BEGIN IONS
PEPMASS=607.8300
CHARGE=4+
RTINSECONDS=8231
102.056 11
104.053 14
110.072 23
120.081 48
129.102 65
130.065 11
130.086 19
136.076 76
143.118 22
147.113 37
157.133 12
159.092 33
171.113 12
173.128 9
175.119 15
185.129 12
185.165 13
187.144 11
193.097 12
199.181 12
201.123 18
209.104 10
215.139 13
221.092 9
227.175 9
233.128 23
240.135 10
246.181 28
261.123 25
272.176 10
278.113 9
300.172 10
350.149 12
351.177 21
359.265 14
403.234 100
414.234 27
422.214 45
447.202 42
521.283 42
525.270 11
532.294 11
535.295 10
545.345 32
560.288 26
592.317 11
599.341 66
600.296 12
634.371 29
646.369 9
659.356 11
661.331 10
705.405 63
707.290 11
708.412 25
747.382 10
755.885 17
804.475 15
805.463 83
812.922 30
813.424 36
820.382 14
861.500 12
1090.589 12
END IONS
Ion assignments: 147.113 = y_1 +K, 246.181 = y_2 +V, 359.265 = y_3 +I, 545.345 = y_4 +W, 708.412 = y_5 +Y, 805.463 = y_6 +P, 403.234 = y_6 2+, 1090.589 = y_9 +N[+0.9840]GI, 812.922 = y_14 2+, 351.177 = b_3 +VNH, 422.214 = b_4 +A, 521.283 = b_5 +V, 634.371 = b_6 +L, 705.405 = b_7 +A, 804.475 = b_8 +V, 861.500 = b_9 +G, 755.885 = b_15 2+, 129.102 = y_1-H2O, 130.086 = y_1-NH3, 532.294 = b_11-H2O 2+, 747.382 = b_15-NH3 2+, 143.118 = internal AV-CO, 157.133 = internal LA-CO, 171.113 = internal AV, 185.129 = internal LA, 193.097 = internal GY-CO, 209.104 = internal HA, 221.092 = internal GY, 233.128 = internal PY-CO, 261.123 = internal PY, 272.176 = internal WI-CO, 278.113 = internal GYG, 300.172 = internal WI, 350.149 = internal YW, 414.234 = internal KN[+0.9840]GI, 447.202 = internal PYW, 560.288 = internal IPYW, 659.356 = internal PYWIV, 102.056 = Imm-E, 110.072 = Imm-H, 136.076 = Imm-Y, 159.092 = Imm-W, 813.424 = y_14 2+ M+1
Candidates, best first: {"VNHAVLAVGYGEKN[+0.9840]GIPYWIVK": "very high, 99%"}
Modified residues: deamidation on N14 | Chemical formula: C115H174N28O30 | Theoretical neutral mass: 2427.2951 Da | Matched intensity: 78% | Backbone bonds with an ion: 15 of 21

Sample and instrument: Organism: Homo sapiens. Sample conditions: material: prostate tissue, formalin-fixed paraffin-embedded; method: Super-SILAC spike-in standard, SAX fractionation, Q Exactive; extract: whole cell protein extract, FASP digest. Proteolysis: trypsin. The fragments were produced by HCD.